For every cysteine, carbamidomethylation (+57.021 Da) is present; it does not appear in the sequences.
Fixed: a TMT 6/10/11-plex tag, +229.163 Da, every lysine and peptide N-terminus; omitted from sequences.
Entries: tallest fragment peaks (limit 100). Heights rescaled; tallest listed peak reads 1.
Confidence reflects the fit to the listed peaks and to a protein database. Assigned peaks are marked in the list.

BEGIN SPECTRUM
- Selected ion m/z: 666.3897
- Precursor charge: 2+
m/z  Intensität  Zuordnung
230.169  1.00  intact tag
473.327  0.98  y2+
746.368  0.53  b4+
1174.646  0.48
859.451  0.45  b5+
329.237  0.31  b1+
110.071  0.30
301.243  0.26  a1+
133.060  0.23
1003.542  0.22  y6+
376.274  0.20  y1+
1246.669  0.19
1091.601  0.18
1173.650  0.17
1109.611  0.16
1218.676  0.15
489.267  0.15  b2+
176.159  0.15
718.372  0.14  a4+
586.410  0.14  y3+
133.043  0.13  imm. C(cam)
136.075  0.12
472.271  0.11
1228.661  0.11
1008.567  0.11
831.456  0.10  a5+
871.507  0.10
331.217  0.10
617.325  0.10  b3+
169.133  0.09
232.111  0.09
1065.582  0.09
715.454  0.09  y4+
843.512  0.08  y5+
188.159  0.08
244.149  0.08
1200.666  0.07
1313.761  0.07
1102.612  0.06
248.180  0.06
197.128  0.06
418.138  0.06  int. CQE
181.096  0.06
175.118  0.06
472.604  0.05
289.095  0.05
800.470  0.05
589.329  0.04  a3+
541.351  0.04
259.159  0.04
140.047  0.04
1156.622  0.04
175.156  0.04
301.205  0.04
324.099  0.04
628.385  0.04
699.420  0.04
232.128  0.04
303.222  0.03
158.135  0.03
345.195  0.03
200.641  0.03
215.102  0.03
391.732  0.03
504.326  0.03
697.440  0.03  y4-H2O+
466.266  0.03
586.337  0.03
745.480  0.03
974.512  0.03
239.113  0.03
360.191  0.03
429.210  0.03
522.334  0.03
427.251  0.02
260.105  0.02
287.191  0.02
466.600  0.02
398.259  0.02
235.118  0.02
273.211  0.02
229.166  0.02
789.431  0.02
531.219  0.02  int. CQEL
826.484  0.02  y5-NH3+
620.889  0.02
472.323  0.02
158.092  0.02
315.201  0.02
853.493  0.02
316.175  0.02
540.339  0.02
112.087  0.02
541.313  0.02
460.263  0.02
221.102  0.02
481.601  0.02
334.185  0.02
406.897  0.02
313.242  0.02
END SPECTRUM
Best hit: VCQELPK
Est. probability: 0.99
Mods: only the fixed ones | Calculated mass: 1330.7685 Da | Explained intensity: 50% | Bonds covered: 6 of 6 | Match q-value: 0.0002 | Protein: Uncharacterized protein (NEMVEDRAFT_v1g246919, A7SRE2) | Position in protein: 199-205 | Organism: Nematostella vectensis | Residues whose order the peaks leave open: none

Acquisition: Sample from Nematostella vectensis. Sample conditions: material: decellularized mesoglea (extracellular matrix). The protease used was trypsin. What were the spectra measured on? Q Exactive.